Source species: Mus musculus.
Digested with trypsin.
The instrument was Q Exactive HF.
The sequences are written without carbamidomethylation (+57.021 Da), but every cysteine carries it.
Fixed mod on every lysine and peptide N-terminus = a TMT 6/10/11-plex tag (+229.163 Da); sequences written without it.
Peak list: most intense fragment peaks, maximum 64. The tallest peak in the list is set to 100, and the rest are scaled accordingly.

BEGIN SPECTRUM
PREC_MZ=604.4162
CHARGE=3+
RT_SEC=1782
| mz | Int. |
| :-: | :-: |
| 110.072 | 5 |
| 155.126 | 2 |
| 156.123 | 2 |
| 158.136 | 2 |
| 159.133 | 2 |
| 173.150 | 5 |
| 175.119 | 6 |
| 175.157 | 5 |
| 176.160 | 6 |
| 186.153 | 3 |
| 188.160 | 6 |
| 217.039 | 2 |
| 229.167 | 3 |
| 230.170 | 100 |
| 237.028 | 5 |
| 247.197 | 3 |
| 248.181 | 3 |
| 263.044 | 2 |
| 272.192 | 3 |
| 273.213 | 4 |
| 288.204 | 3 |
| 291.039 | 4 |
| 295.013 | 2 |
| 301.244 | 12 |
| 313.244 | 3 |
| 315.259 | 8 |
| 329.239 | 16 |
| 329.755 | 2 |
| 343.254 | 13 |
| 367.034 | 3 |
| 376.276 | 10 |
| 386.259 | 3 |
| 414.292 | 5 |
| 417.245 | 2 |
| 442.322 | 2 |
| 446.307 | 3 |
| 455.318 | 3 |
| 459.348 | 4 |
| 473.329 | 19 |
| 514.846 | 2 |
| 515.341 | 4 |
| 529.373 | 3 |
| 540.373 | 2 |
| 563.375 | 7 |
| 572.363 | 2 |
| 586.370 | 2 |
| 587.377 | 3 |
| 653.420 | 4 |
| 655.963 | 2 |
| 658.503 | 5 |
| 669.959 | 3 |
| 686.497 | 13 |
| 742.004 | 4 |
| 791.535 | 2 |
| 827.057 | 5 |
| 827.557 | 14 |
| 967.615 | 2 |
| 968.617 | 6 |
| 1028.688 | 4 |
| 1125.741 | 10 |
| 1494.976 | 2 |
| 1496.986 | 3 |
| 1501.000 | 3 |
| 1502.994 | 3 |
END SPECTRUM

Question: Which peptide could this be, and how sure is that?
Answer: VKPPTKPK
Confidence: 0.99

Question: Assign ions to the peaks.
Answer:
| m/z | ion |
|---|---|
| 230.170 | tag ion |
| 301.244 | a1+ |
| 329.239 | b1+ |
| 376.276 | y1+ |
| 455.318 | y2-H2O+ |
| 473.329 | y2+ |
| 514.846 | y5++ |
| 563.375 | y6++ |
| 653.420 | internal-KPPT |
| 658.503 | a2+ |
| 669.959 | b6++ |
| 686.497 | b2+ |
| 742.004 | y7++ |
| 1028.688 | y5+ |
| 1125.741 | y6+ |

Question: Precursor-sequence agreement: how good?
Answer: The theoretical m/z is 604.4145, which gives an error of +2.9 ppm.